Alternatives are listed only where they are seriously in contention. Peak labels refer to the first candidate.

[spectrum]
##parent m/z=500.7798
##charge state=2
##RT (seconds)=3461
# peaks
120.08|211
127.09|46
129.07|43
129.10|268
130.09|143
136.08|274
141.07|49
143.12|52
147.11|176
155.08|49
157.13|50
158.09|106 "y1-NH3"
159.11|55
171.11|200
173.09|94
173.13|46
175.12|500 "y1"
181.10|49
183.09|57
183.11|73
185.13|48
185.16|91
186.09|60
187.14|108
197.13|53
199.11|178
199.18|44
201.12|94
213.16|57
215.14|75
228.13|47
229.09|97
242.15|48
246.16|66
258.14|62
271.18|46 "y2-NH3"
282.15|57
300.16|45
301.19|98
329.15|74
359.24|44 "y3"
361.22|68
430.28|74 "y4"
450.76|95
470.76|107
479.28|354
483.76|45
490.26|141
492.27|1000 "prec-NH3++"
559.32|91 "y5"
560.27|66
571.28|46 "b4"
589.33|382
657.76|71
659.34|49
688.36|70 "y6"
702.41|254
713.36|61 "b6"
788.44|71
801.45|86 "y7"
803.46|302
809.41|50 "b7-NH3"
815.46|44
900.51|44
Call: (+43.01)-RLEEAALR
Confidence: high, 85%
Not ruled out: none
Calculated monoisotopic mass: 999.5461 Da
Precursor error: -1.1 ppm
Intensity explained: 29%
Backbone bonds with an ion: 7 of 7
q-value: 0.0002
Source protein: PAT complex subunit CCDC47 (CCDC47, Q96A33)
Precursor neutral mass: 999.545 Da

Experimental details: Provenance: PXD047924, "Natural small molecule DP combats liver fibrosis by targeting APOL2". Source organism: Homo sapiens. Proteins were cut into peptides with trypsin. Recorded with HCD fragmentation (instrument: Q Exactive).